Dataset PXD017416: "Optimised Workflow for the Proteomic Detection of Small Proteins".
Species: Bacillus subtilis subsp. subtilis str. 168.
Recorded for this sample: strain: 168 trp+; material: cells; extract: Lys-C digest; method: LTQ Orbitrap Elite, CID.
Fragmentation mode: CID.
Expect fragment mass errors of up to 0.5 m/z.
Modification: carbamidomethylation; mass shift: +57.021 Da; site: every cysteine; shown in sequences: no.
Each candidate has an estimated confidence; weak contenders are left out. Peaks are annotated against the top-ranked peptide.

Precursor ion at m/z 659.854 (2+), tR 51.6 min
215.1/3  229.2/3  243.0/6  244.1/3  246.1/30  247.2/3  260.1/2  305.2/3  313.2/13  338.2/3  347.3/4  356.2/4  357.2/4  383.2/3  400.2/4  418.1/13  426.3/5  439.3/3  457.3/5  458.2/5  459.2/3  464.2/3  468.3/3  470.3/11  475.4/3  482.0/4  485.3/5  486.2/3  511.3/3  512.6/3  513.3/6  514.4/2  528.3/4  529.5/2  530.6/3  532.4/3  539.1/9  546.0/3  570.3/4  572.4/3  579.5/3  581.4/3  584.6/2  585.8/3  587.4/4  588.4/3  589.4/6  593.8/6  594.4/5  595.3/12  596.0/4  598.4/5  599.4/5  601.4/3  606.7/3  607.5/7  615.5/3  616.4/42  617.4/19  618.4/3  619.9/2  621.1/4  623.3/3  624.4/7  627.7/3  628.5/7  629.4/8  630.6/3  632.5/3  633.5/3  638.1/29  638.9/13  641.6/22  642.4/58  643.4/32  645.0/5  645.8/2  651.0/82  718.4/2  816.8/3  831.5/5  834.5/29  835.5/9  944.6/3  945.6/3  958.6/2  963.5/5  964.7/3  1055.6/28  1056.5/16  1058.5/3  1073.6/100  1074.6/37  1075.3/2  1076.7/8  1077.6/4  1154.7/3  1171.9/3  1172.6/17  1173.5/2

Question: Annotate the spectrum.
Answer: 246.1 is y2 +VK; 581.4 is y5 +GYD; 834.5 is y7 +PR; 418.1 is y7^2; 963.5 is y8 +E; 1076.7 is y9 +L; 539.1 is y9^2; 595.3 is y10^2 +I; 356.2 is b3 +EIL; 485.3 is b4 +E; 958.6 is b8; 1073.6 is b9 +D; 1172.6 is b10 +V; 229.2 is y2-17; 338.2 is b3-18; 1055.6 is b9-18; 215.1 is a2; 457.3 is a4; 651.0 is parent-18^2; 835.5 is y7 13C; 964.7 is y8 13C; 1074.6 is b9 13C; 1077.6 is y9 13C; 1173.5 is b10 13C

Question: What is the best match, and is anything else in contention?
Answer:
1. EILEPRGYDVK | 99%

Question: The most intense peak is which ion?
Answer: The ion at m/z 1073.6 is b9, corresponding to the first 9 residues (EILEPRGYD), charge 1+.